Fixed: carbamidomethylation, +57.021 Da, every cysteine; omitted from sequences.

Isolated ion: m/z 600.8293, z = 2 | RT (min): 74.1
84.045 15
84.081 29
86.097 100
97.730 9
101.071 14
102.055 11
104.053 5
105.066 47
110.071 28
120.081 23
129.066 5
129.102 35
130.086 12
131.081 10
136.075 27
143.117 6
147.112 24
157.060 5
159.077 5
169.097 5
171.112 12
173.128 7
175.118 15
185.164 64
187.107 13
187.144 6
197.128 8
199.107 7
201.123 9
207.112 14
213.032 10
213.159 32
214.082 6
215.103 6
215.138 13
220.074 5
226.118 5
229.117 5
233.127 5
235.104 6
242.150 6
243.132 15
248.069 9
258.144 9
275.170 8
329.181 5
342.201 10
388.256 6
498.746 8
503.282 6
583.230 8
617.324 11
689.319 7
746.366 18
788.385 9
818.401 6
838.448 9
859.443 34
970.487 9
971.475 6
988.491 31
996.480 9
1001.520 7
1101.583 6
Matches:
#1 VLELENDLQK - almost certain, 99%
Precursor mass error: +3.6 ppm
Matched intensity: 58%
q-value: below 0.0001
Measured neutral mass: 1199.644 Da
Order not fixed by the main ion series: none
Fragment annotation: Imm-E-H2O at 84.045; Imm-K-NH3 at 84.081; Imm-L/I at 86.097; Imm-Q at 101.071; Imm-E at 102.055; y1-H2O at 129.102; y1-NH3 at 130.086; y1 at 147.112; a2 at 185.164; int DL-CO at 201.123; b2 at 213.159; int LE-CO at 215.138; int DL at 229.117; int LQ at 242.150; int LE at 243.132; y2-NH3 at 258.144; y2 at 275.170; b3 at 342.201; y3 at 388.256; y4 at 503.282; y5 at 617.324; y6 at 746.366; y7 at 859.443; y8-H2O at 970.487; y8 at 988.491; y9 at 1101.583

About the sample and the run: The sample was prepared from Mus musculus. The sample: material: whole brain; genotype: microglia-specific Grb2 knockout (Cx3cr1-Cre Grb2 fl/fl); health: hydrocephalus. The proteins had been digested by trypsin. The fragmentation method was HCD, and the measurements were made on Q Exactive Plus.